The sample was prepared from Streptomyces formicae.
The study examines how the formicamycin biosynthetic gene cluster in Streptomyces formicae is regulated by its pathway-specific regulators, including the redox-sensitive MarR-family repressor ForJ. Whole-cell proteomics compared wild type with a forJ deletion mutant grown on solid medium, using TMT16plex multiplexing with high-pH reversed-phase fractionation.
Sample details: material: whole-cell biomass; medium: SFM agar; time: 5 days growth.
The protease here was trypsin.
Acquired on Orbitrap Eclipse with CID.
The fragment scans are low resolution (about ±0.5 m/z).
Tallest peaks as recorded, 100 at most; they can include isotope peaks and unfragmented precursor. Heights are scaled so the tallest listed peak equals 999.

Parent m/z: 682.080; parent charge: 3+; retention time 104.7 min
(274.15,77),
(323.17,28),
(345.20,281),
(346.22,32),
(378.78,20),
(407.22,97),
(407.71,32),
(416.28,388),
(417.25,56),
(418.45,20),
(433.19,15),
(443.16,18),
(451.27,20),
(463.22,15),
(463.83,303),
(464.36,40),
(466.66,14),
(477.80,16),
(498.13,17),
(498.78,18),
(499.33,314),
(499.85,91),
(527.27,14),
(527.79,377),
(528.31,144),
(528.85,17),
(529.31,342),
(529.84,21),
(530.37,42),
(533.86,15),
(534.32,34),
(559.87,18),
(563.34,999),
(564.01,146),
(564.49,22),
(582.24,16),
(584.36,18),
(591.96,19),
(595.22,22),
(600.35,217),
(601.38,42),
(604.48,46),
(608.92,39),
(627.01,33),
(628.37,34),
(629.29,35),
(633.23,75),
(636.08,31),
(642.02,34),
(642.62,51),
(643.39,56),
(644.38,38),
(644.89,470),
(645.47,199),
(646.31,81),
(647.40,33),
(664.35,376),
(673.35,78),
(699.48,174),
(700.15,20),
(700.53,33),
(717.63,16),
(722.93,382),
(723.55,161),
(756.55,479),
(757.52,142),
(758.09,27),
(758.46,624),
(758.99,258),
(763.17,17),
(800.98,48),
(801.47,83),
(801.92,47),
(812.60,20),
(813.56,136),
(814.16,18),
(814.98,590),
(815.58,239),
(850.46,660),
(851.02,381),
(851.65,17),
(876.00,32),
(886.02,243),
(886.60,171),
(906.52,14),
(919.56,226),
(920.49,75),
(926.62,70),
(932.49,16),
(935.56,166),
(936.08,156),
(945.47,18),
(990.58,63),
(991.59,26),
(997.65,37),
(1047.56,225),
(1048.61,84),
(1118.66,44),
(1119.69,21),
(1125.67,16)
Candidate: [TMTpro]-GAPLLGIAGAYGVALAAVR
How sure: 99%
Could also be: -
Theoretical neutral mass: 2043.2165 Da | Explained intensity: 65% | Backbone bonds with an ion: 14 of 18 | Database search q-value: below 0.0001 | Protein's organism: Streptomyces formicae | Precursor neutral mass: 2043.218 Da
Peak assignments: 563.34 (b10++), 850.46 (b16++), 814.98 (b15++), 756.55 (b5 or y8), 644.89 (y14++ or b11++), 416.28 (y4), 722.93 (b13++), 527.79 (b9++), 664.35 (b12-H2O++), 529.31 (y5), 499.33 (b8++), 463.83 (b7++), 345.20 (y3), 886.02 (b17++), 919.56 (y9), 1047.56 (y11), 600.35 (y6), 699.48 (y7), 935.56 (b18++), 813.56 (b6), 1048.61 (y11 iso1), 274.15 (y2), 920.49 (y9 iso1), 926.62 (b7), 990.58 (y10), 643.39 (b4), 417.25 (y4 iso1), 1118.66 (y12), 601.38 (y6 iso1), 997.65 (b8), 758.09 (y16++), 991.59 (y10 iso1), 1119.69 (y12 iso1), 1125.67 (b10)